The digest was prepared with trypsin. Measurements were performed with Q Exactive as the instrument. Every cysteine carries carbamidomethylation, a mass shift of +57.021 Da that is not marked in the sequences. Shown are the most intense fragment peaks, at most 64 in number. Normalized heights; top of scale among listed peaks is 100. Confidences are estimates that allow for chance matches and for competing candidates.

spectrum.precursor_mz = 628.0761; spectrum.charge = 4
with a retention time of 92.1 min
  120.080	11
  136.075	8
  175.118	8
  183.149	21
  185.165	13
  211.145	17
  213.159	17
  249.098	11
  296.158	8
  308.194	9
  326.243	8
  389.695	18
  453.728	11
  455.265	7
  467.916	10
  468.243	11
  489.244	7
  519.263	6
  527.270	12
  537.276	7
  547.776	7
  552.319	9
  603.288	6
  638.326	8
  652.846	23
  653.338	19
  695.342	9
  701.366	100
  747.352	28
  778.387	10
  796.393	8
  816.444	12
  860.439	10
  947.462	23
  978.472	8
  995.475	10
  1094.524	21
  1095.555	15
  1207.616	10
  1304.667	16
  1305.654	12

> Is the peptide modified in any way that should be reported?
Modifications to report: none.

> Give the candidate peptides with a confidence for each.
QHASLTGTQALPPLFSLGYHQSR [almost certain]

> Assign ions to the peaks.
120.080,immonium F
136.075,immonium Y
175.118,y1+
183.149,int(LP-CO)
211.145,int(LP)
249.098,b2-NH3+
308.194,int(LPP)
389.695,b8-H2O++
453.728,b9-H2O++
455.265,int(PPLF)
467.916,y12+++
489.244,b10-H2O++
519.263,b5-H2O+
527.270,y4+
537.276,b5+
547.776,y9++
638.326,b6+
652.846,y11++
695.342,b7+
701.366,y12++
747.352,y6+
778.387,b8-H2O+
796.393,b8+
816.444,b16-H2O++
860.439,y7+
947.462,y8+
978.472,b10-NH3+
995.475,b10+
1094.524,y9+
1207.616,y10+
1304.667,y11+